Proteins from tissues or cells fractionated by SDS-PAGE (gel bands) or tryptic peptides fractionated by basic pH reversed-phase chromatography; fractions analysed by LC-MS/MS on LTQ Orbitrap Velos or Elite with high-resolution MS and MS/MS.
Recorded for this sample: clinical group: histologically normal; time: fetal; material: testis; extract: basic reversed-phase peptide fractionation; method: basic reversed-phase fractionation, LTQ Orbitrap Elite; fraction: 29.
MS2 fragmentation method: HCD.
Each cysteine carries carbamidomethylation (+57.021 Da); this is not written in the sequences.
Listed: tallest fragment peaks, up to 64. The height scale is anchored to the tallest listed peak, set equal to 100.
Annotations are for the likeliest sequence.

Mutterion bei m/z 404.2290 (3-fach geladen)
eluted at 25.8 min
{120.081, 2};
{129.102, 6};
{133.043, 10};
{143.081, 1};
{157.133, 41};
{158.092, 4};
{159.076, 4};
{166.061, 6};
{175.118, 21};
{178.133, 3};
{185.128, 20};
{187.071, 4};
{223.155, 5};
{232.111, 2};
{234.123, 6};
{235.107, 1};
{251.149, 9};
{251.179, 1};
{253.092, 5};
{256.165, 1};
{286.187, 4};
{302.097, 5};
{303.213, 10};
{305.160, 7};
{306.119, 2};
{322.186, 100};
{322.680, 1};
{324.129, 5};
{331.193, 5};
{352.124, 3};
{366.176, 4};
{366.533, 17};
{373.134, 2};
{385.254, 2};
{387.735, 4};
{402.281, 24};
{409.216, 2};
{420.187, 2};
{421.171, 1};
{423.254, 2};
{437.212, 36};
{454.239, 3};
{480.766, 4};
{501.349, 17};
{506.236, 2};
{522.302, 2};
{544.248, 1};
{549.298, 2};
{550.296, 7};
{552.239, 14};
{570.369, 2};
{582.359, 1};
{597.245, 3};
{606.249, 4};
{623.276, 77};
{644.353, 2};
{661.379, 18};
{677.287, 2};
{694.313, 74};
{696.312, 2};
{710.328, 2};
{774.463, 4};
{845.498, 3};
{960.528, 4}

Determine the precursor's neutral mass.
Neutral mass: 1209.665 Da; formula: (m/z − 1.00728) × 3.

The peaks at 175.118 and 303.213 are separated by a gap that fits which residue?
Peak-to-peak difference 128.095; matches lysine (K), residue mass 128.095.

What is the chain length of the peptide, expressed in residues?
A total of 10 residues.

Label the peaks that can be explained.
133.043: Imm-C(cam), 158.092: y1-NH3, 175.118: y1, 223.155: a2, 251.149: b2, 251.179: y4++, 286.187: y2-NH3, 303.213: y2, 322.680: y5-NH3++, 324.129: internal HDA, 331.193: y5++, 366.176: b3, 366.533: y9+++, 385.254: y3-NH3, 387.735: y6++, 402.281: y3, 409.216: a4, 423.254: y7++, 437.212: b4, 480.766: y8++, 501.349: y4, 522.302: a5, 549.298: y9++, 550.296: b5, 644.353: y5-NH3, 661.379: y5, 710.328: b6, 774.463: y6, 845.498: y7, 960.528: y8

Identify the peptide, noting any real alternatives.
LHDALCVVKR (0.99)